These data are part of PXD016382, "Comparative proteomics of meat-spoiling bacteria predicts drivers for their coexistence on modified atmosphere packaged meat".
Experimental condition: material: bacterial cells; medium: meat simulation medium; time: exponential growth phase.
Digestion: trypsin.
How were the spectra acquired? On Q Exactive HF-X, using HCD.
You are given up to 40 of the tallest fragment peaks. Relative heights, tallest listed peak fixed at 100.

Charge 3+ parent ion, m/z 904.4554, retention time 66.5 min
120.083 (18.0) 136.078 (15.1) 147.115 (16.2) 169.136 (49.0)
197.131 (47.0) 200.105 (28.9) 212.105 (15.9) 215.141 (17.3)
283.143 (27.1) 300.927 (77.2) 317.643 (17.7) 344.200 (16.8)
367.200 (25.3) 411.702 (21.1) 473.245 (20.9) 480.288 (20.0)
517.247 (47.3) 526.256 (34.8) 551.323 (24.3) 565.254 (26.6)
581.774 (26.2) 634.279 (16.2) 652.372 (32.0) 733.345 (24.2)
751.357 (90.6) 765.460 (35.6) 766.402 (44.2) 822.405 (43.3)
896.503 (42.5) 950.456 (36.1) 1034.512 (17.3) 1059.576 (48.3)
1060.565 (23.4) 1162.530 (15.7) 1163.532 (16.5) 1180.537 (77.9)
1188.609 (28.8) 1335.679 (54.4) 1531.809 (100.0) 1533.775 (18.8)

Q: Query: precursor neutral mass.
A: A neutral mass of 2710.344 Da follows from (m/z − 1.00728) × 3.

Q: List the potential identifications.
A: HANNQSVAQTEPVFEYMLTALGYK (confidence 0.99)

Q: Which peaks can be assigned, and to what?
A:
147.12  y1
367.20  y3
480.29  y4
551.32  y5
652.37  y6
765.46  y7
896.50  y8
1059.58  y9
1188.61  y10
1335.68  y11
1531.81  y13
766.40  y13²⁺
565.25  b5
751.36  b7
411.70  b8²⁺
950.46  b9
526.26  b10²⁺
1180.54  b11
822.41  y14-NH3²⁺
634.28  b6-H2O
317.64  b6-H2O²⁺
733.35  b7-H2O
517.25  b10-H2O²⁺
1162.53  b11-H2O
1163.53  b11-NH3
581.77  b11-H2O²⁺
169.14  int PV-CO
197.13  int PV
200.11  int AQ
215.14  int LT
344.20  int PVF
473.25  int EPVF
120.08  immonium F
136.08  immonium Y